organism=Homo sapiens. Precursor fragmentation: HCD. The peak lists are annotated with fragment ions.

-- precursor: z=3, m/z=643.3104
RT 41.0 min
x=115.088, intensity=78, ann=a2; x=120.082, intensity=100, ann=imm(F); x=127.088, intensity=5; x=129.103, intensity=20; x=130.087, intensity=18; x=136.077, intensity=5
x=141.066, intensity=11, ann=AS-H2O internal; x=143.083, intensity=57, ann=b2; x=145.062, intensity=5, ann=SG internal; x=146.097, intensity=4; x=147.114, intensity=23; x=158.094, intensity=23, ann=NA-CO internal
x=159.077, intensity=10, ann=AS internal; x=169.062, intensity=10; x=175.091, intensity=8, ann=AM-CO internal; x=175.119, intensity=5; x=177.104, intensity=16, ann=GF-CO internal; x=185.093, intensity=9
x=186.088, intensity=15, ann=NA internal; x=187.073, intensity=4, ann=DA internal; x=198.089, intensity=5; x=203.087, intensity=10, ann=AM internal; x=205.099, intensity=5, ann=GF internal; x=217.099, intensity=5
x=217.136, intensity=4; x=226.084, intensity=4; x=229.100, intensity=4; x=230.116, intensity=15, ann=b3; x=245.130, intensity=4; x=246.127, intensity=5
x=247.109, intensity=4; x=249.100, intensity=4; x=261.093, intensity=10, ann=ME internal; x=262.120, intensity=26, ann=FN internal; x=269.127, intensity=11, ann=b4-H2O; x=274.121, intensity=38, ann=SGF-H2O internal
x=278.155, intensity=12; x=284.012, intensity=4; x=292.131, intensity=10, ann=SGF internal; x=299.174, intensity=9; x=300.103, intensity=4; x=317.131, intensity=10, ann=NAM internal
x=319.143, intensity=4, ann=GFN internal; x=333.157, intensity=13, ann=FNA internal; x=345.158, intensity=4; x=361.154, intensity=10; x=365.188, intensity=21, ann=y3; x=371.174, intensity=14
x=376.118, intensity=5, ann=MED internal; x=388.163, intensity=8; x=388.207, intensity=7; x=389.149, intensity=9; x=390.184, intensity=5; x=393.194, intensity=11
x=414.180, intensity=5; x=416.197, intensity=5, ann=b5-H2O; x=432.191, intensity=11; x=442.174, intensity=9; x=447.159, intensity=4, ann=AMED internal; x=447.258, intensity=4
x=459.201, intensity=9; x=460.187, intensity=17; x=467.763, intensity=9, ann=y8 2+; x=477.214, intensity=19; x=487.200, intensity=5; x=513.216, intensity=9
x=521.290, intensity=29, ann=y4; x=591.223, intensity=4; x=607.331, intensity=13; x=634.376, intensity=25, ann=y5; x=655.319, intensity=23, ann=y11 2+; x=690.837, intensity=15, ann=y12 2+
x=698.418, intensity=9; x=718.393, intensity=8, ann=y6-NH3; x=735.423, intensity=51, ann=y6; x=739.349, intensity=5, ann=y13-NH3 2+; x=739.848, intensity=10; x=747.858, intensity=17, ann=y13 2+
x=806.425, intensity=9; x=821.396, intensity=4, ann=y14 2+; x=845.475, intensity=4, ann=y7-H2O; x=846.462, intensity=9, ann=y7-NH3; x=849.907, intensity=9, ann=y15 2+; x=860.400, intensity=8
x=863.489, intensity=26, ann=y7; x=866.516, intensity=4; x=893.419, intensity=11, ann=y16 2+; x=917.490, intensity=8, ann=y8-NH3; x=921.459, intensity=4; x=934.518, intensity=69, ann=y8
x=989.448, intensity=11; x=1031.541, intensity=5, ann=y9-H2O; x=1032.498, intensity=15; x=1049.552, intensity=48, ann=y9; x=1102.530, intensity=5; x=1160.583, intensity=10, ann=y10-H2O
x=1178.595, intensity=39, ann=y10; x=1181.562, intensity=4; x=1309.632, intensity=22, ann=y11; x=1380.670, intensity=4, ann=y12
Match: AASGFNAMEDAQTLRKAM[Oxidation]
Estimated confidence: 99%
Runners-up: none
Modified residues: oxidation on M18
Chemical formula: C79H130N24O28S2
Calculated mass: 1926.8928 Da
Precursor mass error: +8.6 ppm
Backbone bonds with an ion: 14 of 17
From protein: Annexin A4 (ANXA4, P09525)
Protein positions: 10-27
Taxon: Homo sapiens
Order not shown by the fragments: K16-M18